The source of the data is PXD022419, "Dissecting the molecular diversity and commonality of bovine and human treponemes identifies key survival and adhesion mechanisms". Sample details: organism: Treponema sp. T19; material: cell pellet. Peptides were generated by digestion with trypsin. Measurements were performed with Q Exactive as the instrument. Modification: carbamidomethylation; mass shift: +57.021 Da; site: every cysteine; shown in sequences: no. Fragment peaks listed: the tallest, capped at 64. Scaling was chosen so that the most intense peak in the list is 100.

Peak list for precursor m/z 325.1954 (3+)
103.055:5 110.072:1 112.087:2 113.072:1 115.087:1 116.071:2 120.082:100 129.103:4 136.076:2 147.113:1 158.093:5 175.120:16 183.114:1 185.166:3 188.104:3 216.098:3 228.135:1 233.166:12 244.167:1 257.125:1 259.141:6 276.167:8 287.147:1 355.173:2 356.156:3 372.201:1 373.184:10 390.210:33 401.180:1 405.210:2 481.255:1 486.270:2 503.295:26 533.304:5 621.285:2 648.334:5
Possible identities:
1. LVLDKETR (confidence 99%)
Modifications: none | Precursor error: +4.1 ppm | Backbone bonds with an ion: 5 of 7 | Protein match: Uncharacterized protein (HMPREF9195_00378, A0AA87NVM0) | Measured neutral mass: 972.564 Da | Order not fixed by the main ion series: L1-L3
Fragment ions: [(112.087, "immonium R-NH3"), (158.093, "y1-NH3"), (175.120, "y1"), (185.166, "a2"), (259.141, "y2-NH3"), (276.167, "y2"), (405.210, "y3"), (533.304, "y4"), (648.334, "y5")]